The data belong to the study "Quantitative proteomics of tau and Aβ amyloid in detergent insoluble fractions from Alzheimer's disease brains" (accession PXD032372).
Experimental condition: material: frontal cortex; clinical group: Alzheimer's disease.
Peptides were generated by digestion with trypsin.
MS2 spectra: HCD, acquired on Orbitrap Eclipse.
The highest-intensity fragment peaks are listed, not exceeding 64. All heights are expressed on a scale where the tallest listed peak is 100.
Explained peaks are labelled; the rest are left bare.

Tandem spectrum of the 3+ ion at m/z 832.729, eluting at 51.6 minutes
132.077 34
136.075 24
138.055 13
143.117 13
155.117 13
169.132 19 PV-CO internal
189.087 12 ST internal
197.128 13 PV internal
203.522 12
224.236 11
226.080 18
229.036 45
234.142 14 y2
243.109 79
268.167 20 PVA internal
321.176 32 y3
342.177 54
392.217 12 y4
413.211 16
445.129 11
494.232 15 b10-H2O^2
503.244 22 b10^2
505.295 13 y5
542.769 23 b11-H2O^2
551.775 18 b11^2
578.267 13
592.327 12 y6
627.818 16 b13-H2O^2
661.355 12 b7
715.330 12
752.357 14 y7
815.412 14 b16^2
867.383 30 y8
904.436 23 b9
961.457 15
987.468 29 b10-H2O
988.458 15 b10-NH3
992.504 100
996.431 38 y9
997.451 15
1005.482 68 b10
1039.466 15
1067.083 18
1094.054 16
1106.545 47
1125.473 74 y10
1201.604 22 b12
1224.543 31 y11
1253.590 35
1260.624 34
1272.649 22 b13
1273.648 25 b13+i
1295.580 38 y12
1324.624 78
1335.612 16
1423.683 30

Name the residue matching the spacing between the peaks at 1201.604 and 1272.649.
Here the gap is 71.045, a match for alanine (A) with its residue mass of 71.037.

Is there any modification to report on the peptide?
Yes. Mods: carbamidomethylation on C18.

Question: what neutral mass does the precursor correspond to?
Subtract 1.00728 from the m/z and multiply the result by 3: 2495.165 Da.

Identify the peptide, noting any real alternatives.
KGSISSTQDTPVAVEEDC[+57.0215]SLASSK (confident)

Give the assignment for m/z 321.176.
m/z 321.176: y3, the last 3 residues (SSK), charge 1+.

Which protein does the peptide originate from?
Membrane-associated phosphatidylinositol transfer protein 3 (PITPNM3, Q9BZ71), residues 293 to 316.

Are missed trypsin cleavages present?
1, located after K1.

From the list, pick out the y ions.
y2, y3, y4, y5, y6, y7, y8, y9, y10, y11 and y12.